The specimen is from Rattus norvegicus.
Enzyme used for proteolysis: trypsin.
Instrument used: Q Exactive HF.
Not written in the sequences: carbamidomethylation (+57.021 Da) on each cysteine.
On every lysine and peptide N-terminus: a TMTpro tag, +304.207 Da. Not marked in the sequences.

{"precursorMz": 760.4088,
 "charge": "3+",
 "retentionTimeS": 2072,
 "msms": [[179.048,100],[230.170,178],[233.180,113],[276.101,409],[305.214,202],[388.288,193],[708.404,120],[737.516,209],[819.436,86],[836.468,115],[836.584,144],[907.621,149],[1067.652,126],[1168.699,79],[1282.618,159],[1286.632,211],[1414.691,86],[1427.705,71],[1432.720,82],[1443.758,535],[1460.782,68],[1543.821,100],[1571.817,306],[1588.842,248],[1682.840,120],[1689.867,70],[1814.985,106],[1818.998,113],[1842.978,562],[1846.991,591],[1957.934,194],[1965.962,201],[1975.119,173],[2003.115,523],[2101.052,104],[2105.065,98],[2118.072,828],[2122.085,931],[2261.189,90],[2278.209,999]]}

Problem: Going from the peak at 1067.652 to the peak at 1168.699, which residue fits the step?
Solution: Delta = 101.047; match: threonine (T) (residue mass 101.048).

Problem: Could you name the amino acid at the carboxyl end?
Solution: Cysteine, written C.

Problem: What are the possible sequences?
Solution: KVACTCDQKPC, firm

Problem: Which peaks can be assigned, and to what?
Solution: y1 179.05, y2 276.10, tag ion 305.21, y3 708.40, b1 737.52, y4-NH3 819.44, y4 836.47, b2 836.58, b3 907.62, b4 1067.65, b5 1168.70, b7 1443.76, a8 1543.82, b8 1571.82

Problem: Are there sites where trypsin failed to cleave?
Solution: After K1; 1 in total.